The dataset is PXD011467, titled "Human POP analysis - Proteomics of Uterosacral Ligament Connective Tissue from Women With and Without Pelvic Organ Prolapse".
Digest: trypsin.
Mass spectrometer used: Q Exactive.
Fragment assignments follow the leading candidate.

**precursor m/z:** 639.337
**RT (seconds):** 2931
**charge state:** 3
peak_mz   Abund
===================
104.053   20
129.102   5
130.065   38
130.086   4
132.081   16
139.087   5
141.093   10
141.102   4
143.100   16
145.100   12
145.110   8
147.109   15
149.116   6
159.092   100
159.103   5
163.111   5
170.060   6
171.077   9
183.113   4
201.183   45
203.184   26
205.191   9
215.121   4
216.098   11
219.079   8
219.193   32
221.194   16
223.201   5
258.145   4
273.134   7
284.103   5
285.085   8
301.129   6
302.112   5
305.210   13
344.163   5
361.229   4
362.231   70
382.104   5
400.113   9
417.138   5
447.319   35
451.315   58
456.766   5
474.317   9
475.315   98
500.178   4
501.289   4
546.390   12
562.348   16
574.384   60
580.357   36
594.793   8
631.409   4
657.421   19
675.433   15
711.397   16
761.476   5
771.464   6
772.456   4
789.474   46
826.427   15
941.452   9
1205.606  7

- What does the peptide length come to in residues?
  Peptide length = 11 residues.

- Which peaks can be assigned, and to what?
  451.315 -> y1 +K[iTRAQ8plex] | 580.357 -> y2 +E | 711.397 -> y3 +M | 826.427 -> y4 +D | 941.452 -> y5 +D | 362.231 -> b1 +[iTRAQ8plex]-G | 475.315 -> b2 +I | 574.384 -> b3 +V | 675.433 -> b4 +T | 789.474 -> b5 +N | 1205.606 -> b8 +WDD | 562.348 -> y2-H2O | 657.421 -> b4-H2O | 771.464 -> b5-H2O | 447.319 -> a2 | 546.390 -> a3 | 761.476 -> a5 | 216.098 -> internal TN | 273.134 -> internal NW-CO | 301.129 -> internal NW | 302.112 -> internal WD | 417.138 -> internal WDD | 104.053 -> Imm-M | 159.092 -> Imm-W | 305.210 -> whole tag

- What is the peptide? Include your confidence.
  {"[iTRAQ8plex]-GIVTNWDDMEK[iTRAQ8plex]": 0.99}

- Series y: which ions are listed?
  y1, y2, y3, y4 and y5.

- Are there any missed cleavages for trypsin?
  Zero missed sites.

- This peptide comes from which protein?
  Actin, cytoplasmic 2 (ACTG1, P63261), residues 74 to 84; it is shared, with other genes numbering 1.

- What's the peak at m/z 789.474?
  The peak at m/z 789.474 comes from b5, that is, the first 5 residues (GIVTN), charge 1+.